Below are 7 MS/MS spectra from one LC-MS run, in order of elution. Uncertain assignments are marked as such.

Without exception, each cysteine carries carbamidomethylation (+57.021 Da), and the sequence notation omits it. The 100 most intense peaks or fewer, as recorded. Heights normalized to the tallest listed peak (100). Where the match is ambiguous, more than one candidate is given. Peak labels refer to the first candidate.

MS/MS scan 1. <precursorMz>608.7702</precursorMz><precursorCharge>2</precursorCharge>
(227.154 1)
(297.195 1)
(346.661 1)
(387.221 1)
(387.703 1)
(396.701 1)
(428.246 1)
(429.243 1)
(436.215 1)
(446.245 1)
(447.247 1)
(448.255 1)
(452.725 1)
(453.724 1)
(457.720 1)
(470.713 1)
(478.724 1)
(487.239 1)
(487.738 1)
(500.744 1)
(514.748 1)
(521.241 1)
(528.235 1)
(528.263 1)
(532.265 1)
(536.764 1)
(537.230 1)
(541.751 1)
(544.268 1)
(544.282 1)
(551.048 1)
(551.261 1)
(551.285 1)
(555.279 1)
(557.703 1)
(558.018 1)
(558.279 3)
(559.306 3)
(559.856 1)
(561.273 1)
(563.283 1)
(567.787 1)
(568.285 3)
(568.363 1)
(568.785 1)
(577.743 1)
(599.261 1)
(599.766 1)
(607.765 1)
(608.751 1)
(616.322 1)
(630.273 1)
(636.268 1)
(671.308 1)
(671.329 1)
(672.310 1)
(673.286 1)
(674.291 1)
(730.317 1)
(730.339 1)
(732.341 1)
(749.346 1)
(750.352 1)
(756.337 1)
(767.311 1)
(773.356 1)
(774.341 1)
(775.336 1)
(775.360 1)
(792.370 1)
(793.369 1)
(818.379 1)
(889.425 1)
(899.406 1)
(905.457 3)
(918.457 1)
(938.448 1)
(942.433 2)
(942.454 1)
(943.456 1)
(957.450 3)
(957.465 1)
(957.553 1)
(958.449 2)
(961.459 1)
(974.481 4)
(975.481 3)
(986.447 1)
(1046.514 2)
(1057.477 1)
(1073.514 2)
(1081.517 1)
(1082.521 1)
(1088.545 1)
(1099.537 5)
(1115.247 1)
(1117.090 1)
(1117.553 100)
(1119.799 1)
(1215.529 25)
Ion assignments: none made
Peptide: unknown

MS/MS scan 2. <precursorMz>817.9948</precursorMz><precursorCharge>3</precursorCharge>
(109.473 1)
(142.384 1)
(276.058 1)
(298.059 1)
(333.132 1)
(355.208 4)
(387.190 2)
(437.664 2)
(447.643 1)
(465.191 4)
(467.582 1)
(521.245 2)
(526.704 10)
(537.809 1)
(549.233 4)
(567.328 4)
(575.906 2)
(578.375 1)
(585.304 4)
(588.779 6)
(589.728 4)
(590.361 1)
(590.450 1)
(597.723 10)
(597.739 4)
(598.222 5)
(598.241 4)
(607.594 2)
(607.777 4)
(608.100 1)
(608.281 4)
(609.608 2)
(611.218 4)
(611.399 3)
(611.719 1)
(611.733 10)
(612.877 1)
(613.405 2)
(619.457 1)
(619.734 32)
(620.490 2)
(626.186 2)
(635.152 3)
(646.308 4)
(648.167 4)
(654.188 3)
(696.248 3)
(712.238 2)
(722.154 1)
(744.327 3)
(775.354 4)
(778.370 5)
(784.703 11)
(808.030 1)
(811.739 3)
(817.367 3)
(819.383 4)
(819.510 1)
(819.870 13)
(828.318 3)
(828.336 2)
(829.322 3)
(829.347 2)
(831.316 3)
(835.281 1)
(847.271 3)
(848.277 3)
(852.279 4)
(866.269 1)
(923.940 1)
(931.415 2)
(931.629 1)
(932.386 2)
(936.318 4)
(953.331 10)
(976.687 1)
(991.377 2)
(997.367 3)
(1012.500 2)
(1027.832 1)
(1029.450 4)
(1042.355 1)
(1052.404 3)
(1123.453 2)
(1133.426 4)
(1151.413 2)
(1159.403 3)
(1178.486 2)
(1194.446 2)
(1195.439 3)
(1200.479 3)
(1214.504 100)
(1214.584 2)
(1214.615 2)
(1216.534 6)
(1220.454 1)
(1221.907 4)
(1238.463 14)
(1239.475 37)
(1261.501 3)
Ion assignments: none made
Peptide: not identified

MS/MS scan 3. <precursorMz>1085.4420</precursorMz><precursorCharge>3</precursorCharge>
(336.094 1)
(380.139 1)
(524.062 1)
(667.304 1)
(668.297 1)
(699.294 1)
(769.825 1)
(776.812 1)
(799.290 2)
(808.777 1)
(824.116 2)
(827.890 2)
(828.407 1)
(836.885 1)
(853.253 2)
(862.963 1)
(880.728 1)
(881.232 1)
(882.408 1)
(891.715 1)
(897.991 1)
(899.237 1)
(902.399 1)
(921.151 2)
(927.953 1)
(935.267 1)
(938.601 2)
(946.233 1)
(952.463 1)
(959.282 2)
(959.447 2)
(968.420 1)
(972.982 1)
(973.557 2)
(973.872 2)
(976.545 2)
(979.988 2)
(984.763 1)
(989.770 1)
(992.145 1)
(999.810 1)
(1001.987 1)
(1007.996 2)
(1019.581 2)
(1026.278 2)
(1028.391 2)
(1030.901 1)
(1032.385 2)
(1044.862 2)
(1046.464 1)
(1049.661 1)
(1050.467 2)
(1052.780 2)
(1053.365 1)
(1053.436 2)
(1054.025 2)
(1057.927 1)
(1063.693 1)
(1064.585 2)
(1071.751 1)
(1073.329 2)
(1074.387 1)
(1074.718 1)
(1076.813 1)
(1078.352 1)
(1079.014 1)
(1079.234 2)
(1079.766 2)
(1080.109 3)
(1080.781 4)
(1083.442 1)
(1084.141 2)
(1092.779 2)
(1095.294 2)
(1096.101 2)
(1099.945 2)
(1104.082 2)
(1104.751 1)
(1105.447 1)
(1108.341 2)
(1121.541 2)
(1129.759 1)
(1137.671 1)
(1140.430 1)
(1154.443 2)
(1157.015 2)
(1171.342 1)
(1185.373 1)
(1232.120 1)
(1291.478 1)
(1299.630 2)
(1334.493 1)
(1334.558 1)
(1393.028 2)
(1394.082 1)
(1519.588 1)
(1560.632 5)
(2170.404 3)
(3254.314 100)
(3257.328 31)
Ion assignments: none made
Peptide: not identified

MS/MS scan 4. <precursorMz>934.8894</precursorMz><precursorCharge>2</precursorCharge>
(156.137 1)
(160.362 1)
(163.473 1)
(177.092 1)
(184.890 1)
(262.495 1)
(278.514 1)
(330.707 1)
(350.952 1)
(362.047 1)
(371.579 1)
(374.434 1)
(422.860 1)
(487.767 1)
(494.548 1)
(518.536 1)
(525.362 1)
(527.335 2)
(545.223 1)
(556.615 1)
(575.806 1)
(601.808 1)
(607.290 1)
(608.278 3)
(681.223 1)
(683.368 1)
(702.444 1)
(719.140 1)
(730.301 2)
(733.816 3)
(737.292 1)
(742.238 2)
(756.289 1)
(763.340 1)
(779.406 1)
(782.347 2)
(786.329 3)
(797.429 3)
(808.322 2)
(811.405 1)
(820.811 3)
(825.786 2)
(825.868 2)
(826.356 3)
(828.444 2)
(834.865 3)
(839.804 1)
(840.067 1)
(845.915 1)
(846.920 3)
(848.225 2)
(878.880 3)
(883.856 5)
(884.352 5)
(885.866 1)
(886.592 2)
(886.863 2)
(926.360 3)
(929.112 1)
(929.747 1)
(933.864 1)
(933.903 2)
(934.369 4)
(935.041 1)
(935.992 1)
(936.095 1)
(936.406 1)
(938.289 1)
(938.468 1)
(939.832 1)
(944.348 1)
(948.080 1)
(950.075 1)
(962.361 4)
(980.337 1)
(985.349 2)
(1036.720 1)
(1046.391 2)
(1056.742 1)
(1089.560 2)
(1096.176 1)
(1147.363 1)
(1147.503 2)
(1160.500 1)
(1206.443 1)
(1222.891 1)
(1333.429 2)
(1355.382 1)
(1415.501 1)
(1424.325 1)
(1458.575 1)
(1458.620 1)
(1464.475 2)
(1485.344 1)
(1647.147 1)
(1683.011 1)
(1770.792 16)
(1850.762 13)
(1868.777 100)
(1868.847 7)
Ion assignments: none made
Peptide: no peptide assigned

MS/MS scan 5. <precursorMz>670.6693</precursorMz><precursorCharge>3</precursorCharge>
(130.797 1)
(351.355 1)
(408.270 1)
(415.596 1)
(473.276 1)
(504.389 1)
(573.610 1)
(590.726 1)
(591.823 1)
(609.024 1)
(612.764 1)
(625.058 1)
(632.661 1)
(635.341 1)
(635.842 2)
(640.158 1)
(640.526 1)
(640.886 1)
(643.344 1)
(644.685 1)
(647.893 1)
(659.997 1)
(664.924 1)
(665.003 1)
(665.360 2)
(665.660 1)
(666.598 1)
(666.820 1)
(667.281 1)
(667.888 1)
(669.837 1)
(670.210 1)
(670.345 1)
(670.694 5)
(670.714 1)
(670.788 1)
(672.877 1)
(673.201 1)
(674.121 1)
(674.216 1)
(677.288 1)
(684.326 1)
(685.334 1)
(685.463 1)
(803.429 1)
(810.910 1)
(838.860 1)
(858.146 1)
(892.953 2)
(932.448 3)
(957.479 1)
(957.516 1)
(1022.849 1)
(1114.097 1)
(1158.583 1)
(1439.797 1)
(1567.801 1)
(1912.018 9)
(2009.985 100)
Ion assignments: none made
Peptide: not identified

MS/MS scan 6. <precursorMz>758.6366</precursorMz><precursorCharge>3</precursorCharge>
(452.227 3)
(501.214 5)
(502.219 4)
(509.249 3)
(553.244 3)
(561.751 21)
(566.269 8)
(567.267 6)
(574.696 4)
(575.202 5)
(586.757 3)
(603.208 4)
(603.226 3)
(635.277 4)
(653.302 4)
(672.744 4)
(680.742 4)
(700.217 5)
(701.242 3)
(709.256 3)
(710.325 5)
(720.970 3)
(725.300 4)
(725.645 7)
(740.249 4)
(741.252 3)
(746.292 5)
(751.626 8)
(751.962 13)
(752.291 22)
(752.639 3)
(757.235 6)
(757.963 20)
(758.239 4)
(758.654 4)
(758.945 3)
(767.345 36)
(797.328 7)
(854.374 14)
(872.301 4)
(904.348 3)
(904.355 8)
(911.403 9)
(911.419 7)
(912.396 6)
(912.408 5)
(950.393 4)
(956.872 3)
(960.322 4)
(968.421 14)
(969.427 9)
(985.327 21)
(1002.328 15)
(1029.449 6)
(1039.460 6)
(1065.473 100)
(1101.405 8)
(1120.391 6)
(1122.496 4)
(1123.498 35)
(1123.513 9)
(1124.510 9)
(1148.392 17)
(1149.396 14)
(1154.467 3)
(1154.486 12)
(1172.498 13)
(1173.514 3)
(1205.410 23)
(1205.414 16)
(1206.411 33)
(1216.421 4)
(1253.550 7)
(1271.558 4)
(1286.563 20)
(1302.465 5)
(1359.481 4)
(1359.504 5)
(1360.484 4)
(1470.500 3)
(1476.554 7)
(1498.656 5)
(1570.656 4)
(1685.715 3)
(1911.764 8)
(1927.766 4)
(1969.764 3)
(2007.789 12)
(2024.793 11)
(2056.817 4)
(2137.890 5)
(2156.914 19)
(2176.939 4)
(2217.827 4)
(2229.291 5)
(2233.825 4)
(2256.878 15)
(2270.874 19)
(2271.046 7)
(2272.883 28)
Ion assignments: none made
Peptide: unknown

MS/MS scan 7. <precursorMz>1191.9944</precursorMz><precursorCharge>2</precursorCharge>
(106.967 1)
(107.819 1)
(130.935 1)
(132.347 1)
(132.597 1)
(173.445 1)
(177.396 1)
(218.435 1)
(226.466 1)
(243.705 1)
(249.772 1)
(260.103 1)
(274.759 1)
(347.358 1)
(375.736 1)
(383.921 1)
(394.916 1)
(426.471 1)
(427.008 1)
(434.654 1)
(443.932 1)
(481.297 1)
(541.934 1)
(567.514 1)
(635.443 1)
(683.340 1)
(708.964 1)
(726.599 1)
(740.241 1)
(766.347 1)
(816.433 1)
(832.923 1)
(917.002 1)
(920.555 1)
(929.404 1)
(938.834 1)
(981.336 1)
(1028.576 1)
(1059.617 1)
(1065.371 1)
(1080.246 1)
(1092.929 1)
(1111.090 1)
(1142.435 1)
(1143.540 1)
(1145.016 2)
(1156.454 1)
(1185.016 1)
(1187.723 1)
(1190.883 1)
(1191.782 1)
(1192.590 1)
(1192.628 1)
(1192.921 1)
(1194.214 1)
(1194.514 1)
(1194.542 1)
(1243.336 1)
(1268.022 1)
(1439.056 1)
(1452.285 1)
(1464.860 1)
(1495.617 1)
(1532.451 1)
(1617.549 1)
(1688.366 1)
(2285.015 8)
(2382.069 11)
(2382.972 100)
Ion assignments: none made
Peptide: no confident match

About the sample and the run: Species sampled: Homo sapiens. Recorded for this sample: strain: HEK293T; material: cell lysate; extract: TiO2 phosphopeptide enrichment. The proteins underwent trypsin digestion.